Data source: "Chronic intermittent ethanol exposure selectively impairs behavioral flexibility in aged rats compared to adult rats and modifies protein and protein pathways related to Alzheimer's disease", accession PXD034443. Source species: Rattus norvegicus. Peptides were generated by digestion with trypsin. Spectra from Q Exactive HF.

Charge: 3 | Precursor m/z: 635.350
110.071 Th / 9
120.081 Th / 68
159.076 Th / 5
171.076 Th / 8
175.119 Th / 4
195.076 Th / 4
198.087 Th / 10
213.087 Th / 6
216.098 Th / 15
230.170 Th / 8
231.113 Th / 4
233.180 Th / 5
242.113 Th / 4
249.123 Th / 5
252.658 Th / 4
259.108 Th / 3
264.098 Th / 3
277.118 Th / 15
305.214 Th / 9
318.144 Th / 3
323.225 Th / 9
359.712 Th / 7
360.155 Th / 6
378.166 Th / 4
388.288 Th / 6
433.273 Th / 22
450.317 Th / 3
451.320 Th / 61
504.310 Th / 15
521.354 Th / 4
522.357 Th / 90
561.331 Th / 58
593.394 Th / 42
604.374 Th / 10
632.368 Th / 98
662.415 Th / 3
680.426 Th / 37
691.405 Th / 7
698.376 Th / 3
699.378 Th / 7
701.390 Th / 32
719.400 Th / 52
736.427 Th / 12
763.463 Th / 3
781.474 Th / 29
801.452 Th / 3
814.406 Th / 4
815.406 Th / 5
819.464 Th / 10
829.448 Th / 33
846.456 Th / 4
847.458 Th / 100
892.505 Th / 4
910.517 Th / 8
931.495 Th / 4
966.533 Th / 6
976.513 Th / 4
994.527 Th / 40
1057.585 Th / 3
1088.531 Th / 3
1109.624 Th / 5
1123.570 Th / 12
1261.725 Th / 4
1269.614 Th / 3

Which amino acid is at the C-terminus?
Lysine (K).

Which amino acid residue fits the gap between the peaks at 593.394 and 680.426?
The gap comes to 87.032. The residue that fits is serine (S), residue mass 87.032.

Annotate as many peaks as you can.
F immonium	120.081
internal-AS	159.076
internal-SQ-H2O	198.087
internal-SQ	216.098
internal-FE-CO	249.123
internal-FE-H2O	259.108
internal-FE	277.118
tag ion	305.214
internal-FET-H2O	360.155
internal-FET	378.166
b1	433.273
y1	451.320
b2	504.310
y2	522.357
b3	561.331
y3	593.394
a4	604.374
b4	632.368
y4-H2O	662.415
y4	680.426
a5	691.405
b5-H2O	701.390
b5	719.400
y5-H2O	763.463
y5	781.474
a6	819.464
b6-H2O	829.448
b6	847.458
y6-H2O	892.505
y6	910.517
a7	966.533
b7-H2O	976.513
b7	994.527
y7	1057.585
b8	1123.570

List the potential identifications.
[TMTpro]-QAGASQFETSAAK[TMTpro]
Assignment confidence: 0.99

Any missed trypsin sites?
No, none.

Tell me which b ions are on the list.
b1, b2, b3, b4, b5, b6, b7 and b8.

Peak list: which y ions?
y1, y2, y3, y4, y5, y6 and y7.

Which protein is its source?
Vesicle-associated membrane protein 3 (Vamp3, P63025), residues 58 to 70; number of other genes with the same peptide: 2.